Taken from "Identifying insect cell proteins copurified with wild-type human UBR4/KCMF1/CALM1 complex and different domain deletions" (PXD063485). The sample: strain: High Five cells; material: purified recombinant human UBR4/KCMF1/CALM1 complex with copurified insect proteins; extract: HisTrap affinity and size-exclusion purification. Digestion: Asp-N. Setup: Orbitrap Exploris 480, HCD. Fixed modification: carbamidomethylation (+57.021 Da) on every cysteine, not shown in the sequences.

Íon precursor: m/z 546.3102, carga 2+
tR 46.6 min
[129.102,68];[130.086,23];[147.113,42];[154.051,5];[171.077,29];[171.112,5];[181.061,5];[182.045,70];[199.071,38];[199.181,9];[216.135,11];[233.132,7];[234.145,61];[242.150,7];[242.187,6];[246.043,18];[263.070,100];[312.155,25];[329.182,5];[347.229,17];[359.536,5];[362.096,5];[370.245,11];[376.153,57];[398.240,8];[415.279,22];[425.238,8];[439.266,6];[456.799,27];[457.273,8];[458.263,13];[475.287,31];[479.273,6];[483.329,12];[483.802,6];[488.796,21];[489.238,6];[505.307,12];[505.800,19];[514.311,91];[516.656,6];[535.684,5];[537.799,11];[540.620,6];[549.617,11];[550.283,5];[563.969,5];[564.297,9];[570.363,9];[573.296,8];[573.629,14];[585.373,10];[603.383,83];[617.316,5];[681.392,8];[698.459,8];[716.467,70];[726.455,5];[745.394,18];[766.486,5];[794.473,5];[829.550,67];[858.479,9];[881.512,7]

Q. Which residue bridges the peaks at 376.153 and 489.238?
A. The separation is 113.085, consistent with leucine or isoleucine (L/I) at residue mass 113.084.

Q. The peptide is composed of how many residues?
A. Peptide length = 9 residues.

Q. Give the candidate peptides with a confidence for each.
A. DM[+15.9949]LIKQLSK
Probability correct: 99%
Next best: none

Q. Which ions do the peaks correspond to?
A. 263.070 b2 | 514.311 p-CH4SO++ | 603.383 y5 | 716.467 y6 | 129.102 y1-H2O | 829.550 y7 | 234.145 y2 | 376.153 b3 | 147.113 y1 | 199.071 b2-CH4SO | 475.287 y4 | 456.799 y8-CH4SO++ | 312.155 b3-CH4SO | 130.086 y1-NH3 | 415.279 y7++ | 488.796 y8++ | 745.394 b6 | 347.229 y3 | 458.263 y4-NH3 | 483.329 internal LIKQ | 370.245 internal IKQ | 216.135 y2-H2O | 537.799 p-NH3++ | 585.373 y5-H2O | 858.479 b7 | 425.238 b4-CH4SO | 457.273 y4-H2O | 681.392 b6-CH4SO | 698.459 y6-H2O | 881.512 b8-CH4SO | 242.150 internal QL | 489.238 b4 | 242.187 internal IK | 794.473 b7-CH4SO | 329.182 internal QLS